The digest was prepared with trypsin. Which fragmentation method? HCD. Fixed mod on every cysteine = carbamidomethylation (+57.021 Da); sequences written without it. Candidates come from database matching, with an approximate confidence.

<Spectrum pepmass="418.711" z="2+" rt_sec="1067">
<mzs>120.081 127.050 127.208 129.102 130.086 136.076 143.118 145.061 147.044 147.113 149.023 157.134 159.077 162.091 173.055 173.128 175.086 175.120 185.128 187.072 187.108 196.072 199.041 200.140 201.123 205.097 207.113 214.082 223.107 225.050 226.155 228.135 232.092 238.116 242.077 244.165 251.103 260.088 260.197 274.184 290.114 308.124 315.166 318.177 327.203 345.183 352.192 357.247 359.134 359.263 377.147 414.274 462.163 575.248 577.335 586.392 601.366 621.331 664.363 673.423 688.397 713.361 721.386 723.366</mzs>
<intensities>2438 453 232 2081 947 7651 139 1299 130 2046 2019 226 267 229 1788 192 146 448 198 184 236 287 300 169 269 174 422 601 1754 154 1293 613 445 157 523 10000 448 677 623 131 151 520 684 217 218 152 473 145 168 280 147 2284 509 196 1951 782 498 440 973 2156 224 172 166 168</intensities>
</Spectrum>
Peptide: DGSYGIPK
Est. probability: 99%
Formula: C37H57N9O13; Monoisotopic mass: 835.4076 Da; Backbone bonds with an ion: 7 of 7; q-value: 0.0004; Species: Stylophora pistillata; Specificity: one end was not made by the enzyme; Residues whose order the peaks leave open: none
Peak assignments: 129.102 (y1-H2O) | 130.086 (y1-NH3) | 136.076 (immonium Y) | 145.061 (a2) | 147.113 (y1) | 173.055 (b2) | 223.107 (int SY-CO) | 226.155 (y2-H2O) | 232.092 (a3) | 242.077 (b3-H2O) | 244.165 (y2) | 251.103 (int SY) | 260.088 (b3) | 290.114 (int GSY-H2O) | 308.124 (int GSY) | 352.192 (y7-H2O 2+) | 357.247 (y3) | 414.274 (y4) | 462.163 (b5-H2O) | 575.248 (b6-H2O) | 577.335 (y5) | 664.363 (y6) | 721.386 (y7)